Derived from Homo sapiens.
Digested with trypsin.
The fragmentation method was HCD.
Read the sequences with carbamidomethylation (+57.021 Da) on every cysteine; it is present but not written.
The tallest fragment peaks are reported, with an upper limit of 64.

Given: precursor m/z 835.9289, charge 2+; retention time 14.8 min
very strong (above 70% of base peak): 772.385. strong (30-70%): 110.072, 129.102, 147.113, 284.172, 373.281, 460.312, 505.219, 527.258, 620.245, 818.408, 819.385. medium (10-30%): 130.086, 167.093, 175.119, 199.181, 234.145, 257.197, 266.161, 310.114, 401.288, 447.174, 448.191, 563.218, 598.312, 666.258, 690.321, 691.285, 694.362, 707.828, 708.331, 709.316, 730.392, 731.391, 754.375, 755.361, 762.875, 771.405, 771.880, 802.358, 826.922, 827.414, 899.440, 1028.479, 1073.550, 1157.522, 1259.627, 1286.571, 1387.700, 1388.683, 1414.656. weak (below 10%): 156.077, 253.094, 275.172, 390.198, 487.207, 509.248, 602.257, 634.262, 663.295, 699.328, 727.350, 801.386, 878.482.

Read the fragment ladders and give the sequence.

The precursor sits at m/z 835.9289 with charge 2+, so the neutral mass is 1669.843 Da.

Beginning at water plus a proton (19.018), read the y ions from the C-terminus:
y1 147.113: +128.095 = K
y2 284.172: +137.059 = H
y4 598.312: +314.140 = maybe Q + W; order not shown
y5 727.350: +129.038 = E
y7 899.440: +172.090 = maybe A + T; order not shown
y8 1028.479: +129.039 = E
y9 1157.522: +129.043 = E
y10 1286.571: +129.049 = E
y11 1414.656: +128.085 = K
From the last y ion up to MH+: 256.19 = tentatively K + K

From a start of one proton (1.007), the b ions read from the N-terminal end:
b2 257.197: +256.190 = tentatively K + K
b? 1073.550: +816.353 = unidentified residues
b? 1259.627: +186.077 = W
b? 1387.700: +128.073 = Q
Remainder from the last b ion to MH+ minus water: 265.14 = maybe H + K; order not shown

The steps fix <gap 256.190>KEEE<gap 172.090>EWQHK, where a mass stands for residues that they leave open.

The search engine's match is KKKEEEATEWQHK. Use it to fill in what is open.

256.190: KK, 256.190 by calculation
172.090: AT, 172.085 by calculation
Total: 1669.842 Da calculated, 1669.843 Da from the precursor.

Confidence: 0.99
Annotation: y1 at 147.11 | y2 at 284.17 | y4 at 598.31 | y5 at 727.35 | y7 at 899.44 | y8 at 1028.48 | y9 at 1157.52 | y10 at 1286.57 | y11 at 1414.66 | y11++ at 707.83 | y12++ at 771.88 | b2 at 257.20 | b9 at 1073.55 | b10 at 1259.63 | b11 at 1387.70 | b12++ at 762.88 | y1-H2O at 129.10 | y1-NH3 at 130.09 | y2-H2O at 266.16 | y11-NH3++ at 699.33 | prec-H2O++ at 826.92 | prec-NH3++ at 827.41 | Imm-H at 110.07 | y11++ M+1 at 708.33